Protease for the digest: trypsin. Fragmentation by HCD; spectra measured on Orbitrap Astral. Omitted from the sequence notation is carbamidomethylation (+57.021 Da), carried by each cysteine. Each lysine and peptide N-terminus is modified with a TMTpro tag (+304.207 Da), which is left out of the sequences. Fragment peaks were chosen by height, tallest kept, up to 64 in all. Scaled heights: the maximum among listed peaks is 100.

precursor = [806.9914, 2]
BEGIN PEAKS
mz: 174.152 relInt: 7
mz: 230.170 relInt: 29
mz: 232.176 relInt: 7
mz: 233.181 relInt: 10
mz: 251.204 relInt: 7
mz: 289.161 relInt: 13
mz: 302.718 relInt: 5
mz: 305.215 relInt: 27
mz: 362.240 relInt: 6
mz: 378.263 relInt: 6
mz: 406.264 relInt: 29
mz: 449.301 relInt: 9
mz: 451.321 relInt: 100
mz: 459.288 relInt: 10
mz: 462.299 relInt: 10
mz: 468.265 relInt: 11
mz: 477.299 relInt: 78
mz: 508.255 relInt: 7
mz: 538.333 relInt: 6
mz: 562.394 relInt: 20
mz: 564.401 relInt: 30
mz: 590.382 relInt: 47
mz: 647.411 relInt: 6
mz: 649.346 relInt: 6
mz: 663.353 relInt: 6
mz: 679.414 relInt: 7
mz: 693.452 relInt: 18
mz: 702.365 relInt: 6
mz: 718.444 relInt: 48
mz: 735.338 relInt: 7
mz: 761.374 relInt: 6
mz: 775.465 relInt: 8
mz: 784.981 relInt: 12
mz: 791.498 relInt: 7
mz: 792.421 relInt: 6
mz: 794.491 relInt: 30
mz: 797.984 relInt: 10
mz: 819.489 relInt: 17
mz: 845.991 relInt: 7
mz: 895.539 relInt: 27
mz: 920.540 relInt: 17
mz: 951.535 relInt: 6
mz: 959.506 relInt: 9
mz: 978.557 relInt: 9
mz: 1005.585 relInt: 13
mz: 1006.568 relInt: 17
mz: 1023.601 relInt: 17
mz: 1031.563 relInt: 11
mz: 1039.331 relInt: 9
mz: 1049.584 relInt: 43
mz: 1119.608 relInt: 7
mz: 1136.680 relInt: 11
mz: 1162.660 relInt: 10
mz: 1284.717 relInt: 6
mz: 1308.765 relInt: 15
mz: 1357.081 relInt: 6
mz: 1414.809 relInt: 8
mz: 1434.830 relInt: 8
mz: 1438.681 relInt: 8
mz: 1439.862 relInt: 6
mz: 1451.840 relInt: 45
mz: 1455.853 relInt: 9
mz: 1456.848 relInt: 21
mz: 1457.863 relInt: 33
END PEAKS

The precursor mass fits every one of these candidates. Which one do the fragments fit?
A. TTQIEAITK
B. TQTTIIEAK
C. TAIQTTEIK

Candidate C, TAIQTTEIK.

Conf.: confident
What each peak is: 451.321 y1; 564.401 y2; 693.452 y3; 794.491 y4; 895.539 y5; 1023.601 y6; 1136.680 y7; 406.264 b1; 477.299 b2; 590.382 b3; 718.444 b4; 819.489 b5; 920.540 b6; 1049.584 b7; 1162.660 b8; 1005.585 y6-H2O; 1006.568 y6-NH3; 459.288 b2-H2O; 1031.563 b7-H2O; 378.263 a1; 449.301 a2; 562.394 a3; 791.498 a5; 797.984 precursor-H2O++; 305.215 intact tag